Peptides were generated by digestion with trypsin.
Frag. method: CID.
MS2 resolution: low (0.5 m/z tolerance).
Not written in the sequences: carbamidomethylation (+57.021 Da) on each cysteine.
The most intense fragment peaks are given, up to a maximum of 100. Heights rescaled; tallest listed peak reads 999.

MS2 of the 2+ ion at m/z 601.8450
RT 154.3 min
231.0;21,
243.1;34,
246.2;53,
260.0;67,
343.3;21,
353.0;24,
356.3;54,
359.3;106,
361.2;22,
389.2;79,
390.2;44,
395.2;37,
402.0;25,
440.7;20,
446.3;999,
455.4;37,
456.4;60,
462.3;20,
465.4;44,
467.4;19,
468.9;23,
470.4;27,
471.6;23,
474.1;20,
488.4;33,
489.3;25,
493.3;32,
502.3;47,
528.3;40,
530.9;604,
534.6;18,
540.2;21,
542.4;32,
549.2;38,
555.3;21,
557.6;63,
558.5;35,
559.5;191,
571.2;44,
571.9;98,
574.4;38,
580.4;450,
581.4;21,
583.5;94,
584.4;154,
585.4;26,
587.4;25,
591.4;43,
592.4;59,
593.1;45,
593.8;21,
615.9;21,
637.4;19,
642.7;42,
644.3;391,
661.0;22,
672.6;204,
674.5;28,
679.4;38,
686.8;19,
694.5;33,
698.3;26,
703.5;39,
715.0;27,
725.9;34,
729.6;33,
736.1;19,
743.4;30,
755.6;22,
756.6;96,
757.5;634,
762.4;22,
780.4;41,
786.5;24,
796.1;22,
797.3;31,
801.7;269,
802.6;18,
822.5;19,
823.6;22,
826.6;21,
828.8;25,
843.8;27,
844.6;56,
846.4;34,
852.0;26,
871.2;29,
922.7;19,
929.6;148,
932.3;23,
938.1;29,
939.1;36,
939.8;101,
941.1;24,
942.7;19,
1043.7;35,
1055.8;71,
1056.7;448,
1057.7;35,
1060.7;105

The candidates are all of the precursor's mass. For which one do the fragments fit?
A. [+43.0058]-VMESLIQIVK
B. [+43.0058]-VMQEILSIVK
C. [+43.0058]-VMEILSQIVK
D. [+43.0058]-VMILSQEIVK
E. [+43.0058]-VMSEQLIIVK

The answer is B, [+43.0058]-VMQEILSIVK. b and y ions matched in the spectrum: 8 for A, 15 for B, 9 for C, 12 for D and 10 for E.

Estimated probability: 0.90
Identified fragments: [(446.3, "y4"), (757.5, "b6"), (530.9, "y9++"), (1056.7, "b9"), (644.3, "b5"), (801.7, "y7"), (672.6, "y6"), (559.5, "y5"), (929.6, "y8"), (359.3, "y3"), (1060.7, "y9"), (939.8, "b8-H2O"), (844.6, "b7"), (1057.7, "b9 iso1"), (802.6, "y7 iso1")]